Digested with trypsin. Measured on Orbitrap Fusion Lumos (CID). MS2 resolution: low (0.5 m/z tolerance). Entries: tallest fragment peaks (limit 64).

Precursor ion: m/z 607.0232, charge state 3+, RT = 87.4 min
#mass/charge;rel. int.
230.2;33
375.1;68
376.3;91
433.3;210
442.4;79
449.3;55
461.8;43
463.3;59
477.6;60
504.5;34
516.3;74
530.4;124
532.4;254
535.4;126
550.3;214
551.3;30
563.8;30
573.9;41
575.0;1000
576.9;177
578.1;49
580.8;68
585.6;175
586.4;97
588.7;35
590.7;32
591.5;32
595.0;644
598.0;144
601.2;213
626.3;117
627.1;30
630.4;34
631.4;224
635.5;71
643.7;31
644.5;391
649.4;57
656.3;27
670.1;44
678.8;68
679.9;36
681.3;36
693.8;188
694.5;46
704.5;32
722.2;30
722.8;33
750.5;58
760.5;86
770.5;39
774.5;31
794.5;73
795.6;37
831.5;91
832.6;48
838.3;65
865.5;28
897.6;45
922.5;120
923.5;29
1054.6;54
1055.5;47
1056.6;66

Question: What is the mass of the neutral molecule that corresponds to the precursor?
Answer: 1818.048 Da, i.e. (m/z − 1.00728) × 3.

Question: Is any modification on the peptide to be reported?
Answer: Yes, namely a TMT 6/10/11-plex tag on the N-terminus and a TMT 6/10/11-plex tag on K12.

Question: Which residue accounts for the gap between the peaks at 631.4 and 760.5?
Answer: Spacing 129.1 -> glutamate (E), residue mass 129.0.

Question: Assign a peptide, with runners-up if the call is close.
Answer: (+229.16)-HSNLIQHEVVGK(+229.16), very strong

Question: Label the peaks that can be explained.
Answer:
b8^2	595.0
b9^2	644.5
y3	532.4
y4	631.4
b3-H2O	550.3
parent-H2O^3	601.2
y2	433.3
b10^2	693.8
b7^2	530.4
b6	922.5
y9^2	626.3
y1	376.3
y5	760.5
b5	794.5
y6^2	449.3
y6	897.6
b6^2	461.8
b5+i	795.6
b4	681.3
b6+i	923.5